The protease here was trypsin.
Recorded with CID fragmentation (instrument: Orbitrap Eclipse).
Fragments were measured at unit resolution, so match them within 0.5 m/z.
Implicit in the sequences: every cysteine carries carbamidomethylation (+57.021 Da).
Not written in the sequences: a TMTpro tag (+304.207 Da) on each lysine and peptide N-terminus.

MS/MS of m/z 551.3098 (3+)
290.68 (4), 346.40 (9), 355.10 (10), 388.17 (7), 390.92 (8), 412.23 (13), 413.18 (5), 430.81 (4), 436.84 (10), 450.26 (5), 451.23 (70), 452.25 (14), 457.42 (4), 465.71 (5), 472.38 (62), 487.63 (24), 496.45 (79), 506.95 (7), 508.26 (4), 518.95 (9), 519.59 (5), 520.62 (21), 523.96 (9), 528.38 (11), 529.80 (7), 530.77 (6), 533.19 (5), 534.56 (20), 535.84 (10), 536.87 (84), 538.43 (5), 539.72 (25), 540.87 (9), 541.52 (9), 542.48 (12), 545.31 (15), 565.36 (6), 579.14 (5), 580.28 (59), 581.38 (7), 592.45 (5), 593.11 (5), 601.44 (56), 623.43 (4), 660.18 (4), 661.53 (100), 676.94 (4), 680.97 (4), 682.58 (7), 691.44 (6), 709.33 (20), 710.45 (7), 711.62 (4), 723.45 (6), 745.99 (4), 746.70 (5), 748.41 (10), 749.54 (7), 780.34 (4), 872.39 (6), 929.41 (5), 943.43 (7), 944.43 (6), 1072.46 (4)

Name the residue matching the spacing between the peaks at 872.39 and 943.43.
The gap equals 71.04 and corresponds to alanine (A), which has a residue mass of 71.04.

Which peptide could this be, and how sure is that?
QDLPNAEEK
Probability correct: 0.98

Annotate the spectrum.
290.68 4 ?
346.40 9 ?
355.10 10 y3++
388.17 7 ?
390.92 8 y4++
412.23 13 ?
413.18 5 ?
430.81 4 ?
436.84 10 b5++
450.26 5 ?
451.23 70 y1
452.25 14 y1 M+1
457.42 4 ?
465.71 5 ?
472.38 62 b6++
487.63 24 ?
496.45 79 y6++
506.95 7 ?
508.26 4 ?
518.95 9 ?
519.59 5 ?
520.62 21 ?
523.96 9 ?
528.38 11 ?
529.80 7 ?
530.77 6 ?
533.19 5 ?
534.56 20 ?
535.84 10 ?
536.87 84 b7++
538.43 5 ?
539.72 25 ?
540.87 9 ?
541.52 9 ?
542.48 12 ?
545.31 15 precursor-H2O+++
565.36 6 ?
579.14 5 ?
580.28 59 y2
581.38 7 y2 M+1
592.45 5 ?
593.11 5 ?
601.44 56 b8++
623.43 4 ?
660.18 4 ?
661.53 100 b3
676.94 4 ?
680.97 4 ?
682.58 7 ?
691.44 6 ?
709.33 20 y3
710.45 7 y3 M+1
711.62 4 ?
723.45 6 ?
745.99 4 ?
746.70 5 ?
748.41 10 ?
749.54 7 ?
780.34 4 y4
872.39 6 b5
929.41 5 ?
943.43 7 b6
944.43 6 b6 M+1
1072.46 4 b7

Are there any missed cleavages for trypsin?
Zero missed sites.

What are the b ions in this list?
b3, b5, b6, b7 and b8.

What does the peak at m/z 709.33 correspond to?
Ion: y3. m/z: 709.33. Corresponds to the last 3 residues (EEK), charge 1+.